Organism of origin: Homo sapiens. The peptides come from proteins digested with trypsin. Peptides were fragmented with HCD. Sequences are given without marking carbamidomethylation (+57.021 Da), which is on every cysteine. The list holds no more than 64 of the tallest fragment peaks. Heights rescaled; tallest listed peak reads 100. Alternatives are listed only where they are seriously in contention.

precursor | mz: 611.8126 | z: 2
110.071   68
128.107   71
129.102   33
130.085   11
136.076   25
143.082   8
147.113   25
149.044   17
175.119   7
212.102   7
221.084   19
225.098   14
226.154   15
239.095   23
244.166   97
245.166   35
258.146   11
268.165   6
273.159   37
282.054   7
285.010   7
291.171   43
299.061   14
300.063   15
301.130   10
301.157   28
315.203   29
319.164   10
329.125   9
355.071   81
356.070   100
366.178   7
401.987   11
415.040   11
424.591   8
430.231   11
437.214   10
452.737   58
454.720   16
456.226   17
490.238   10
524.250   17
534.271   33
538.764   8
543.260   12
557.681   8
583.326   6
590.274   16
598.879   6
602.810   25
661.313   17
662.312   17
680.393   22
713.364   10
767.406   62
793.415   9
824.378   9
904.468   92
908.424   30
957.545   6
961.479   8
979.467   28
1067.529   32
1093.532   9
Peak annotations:
  147.11 y1
  244.17 y2
  315.20 y3
  430.23 y4
  767.41 y7
  904.47 y8
  452.74 y8^2
  1067.53 y9
  534.27 y9^2
  319.16 b2
  456.23 b3
  543.26 b4
  908.42 b7
  454.72 b7^2
  979.47 b8
  490.24 b8^2
  538.76 b9^2
  129.10 y1-18
  130.09 y1-17
  226.15 y2-18
  301.16 b2-18
  662.31 b5-18
  128.11 a1
  291.17 a2
  602.81 p-18^2
  225.10 internal-HS
  301.13 internal-YH
  366.18 internal-HID
  437.21 internal-HIDA
  110.07 immonium H
  136.08 immonium Y
Suggested sequence: (ac)-IYHSHIDAPK (confidence 99%)
Mods: acetylation on the N-terminus
Molecular formula: C56H83N15O16
Calculated mass: 1221.6142 Da
Mass error: -2.9 ppm
Bonds covered: 8 of 9
Source protein: Ceruloplasmin (CP, P00450)
Protein's organism: Homo sapiens
Precursor neutral mass: 1221.611 Da
Residues the ladder does not order: H5-I6